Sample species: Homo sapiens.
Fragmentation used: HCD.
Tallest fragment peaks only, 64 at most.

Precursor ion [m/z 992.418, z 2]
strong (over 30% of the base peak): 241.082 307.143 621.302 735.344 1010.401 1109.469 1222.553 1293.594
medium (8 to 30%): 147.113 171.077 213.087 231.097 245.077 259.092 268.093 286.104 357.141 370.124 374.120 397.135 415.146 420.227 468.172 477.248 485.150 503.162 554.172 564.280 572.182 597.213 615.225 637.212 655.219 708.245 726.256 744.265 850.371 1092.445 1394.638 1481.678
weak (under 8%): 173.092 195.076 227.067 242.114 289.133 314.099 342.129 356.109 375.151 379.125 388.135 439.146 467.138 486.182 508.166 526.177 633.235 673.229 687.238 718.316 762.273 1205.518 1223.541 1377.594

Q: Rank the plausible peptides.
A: EEEDSTALVC(cam)DNGSGLC(cam)K
Estimated probability: 99%

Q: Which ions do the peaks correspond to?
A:
  147.11 y1 +K
  307.14 y2 +C(cam)
  420.23 y3 +L
  477.25 y4 +G
  564.28 y5 +S
  621.30 y6 +G
  735.34 y7 +N
  850.37 y8 +D
  1010.40 y9 +C(cam)
  1109.47 y10 +V
  1222.55 y11 +L
  1293.59 y12 +A
  1394.64 y13 +T
  1481.68 y14 +S
  259.09 b2 +EE
  388.14 b3 +E
  503.16 b4 +D
  762.27 b7 +STA
  289.13 y2-H2O
  718.32 y7-NH3
  1092.45 y10-NH3
  1205.52 y11-NH3
  241.08 b2-H2O
  370.12 b3-H2O
  485.15 b4-H2O
  572.18 b5-H2O
  673.23 b6-H2O
  744.27 b7-H2O
  231.10 a2
  173.09 internal TA
  227.07 internal ED-H2O
  245.08 internal ED
  356.11 internal EED-H2O
  374.12 internal EED
  375.15 internal DSTA